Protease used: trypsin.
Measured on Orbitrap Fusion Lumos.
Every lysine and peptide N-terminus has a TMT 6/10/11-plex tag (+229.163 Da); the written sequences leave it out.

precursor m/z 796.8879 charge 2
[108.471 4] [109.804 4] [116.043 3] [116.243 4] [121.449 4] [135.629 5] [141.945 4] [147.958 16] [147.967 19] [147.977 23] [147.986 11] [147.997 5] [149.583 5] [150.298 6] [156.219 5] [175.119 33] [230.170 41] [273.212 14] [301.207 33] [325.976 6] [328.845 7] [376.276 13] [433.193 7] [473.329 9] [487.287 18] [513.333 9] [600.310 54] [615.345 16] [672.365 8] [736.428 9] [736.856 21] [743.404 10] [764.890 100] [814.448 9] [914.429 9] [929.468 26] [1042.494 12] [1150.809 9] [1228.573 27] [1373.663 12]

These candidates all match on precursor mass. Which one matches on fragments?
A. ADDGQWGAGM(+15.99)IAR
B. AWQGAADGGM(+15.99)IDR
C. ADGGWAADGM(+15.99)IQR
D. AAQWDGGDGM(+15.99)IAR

Answer: B
Number of matched b and y ions: 2 for A, 8 for B, 2 for C and 2 for D.

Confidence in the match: secure, 99%
Peaks accounted for: 764.89 -> precursor-CH4SO^2+; 600.31 -> y6-CH4SO; 230.17 -> cleaved tag; 175.12 -> y1; 301.21 -> b1; 1228.57 -> y12-CH4SO; 929.47 -> b7; 487.29 -> b2; 615.35 -> b3; 273.21 -> a1; 1042.49 -> y11-CH4SO; 743.40 -> b5; 914.43 -> y10-CH4SO; 814.45 -> b6; 672.37 -> b4